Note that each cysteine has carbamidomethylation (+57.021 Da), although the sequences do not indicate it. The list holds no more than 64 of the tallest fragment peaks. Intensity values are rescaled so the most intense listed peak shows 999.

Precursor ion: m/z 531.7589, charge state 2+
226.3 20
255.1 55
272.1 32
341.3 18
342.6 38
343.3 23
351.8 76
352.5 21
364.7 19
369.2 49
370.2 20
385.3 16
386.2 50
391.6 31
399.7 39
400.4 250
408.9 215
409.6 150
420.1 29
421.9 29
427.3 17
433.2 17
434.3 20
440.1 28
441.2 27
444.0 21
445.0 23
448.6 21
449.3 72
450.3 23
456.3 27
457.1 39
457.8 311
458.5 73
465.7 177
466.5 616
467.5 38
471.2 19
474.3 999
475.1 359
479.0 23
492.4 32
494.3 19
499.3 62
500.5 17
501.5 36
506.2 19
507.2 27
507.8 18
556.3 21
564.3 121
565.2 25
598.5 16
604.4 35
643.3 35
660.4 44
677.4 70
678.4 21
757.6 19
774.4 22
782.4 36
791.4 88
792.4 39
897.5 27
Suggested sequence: DRNLGSRNM (confidence 99%)
Mods: none; Chemical formula: C40H71N17O15S; Precursor mass error: -0.4 ppm; Backbone bonds with an ion: 7 of 8; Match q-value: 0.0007; From protein: Heat shock protein homolog pss1 (pss1, O59838); Position in protein: 231-239; Taxon: Schizosaccharomyces pombe; Neutral mass: 1061.503 Da; Residues the ladder does not order: N8-M9
What each peak is:
507.2 y4
564.3 y5
677.4 y6
791.4 y7
474.3 y8++
272.1 b2
386.2 b3
499.3 b4
556.3 b5
643.3 b6
400.4 b7++
660.4 y6-NH3
774.4 y7-NH3
255.1 b2-NH3
369.2 b3-NH3
782.4 b7-NH3
500.5 b4 13C
565.2 y5 13C
678.4 y6 13C
792.4 y7 13C

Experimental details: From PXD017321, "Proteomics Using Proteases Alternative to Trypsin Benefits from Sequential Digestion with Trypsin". Sample source (organism): Schizosaccharomyces pombe OY26. The sample: strain: oy26; material: whole cell lysate; extract: in-gel digest with AspN. Digestion enzyme: Asp-N. Measured on LTQ Orbitrap Elite (CID). Fragments were measured at unit resolution, so match them within 0.5 m/z.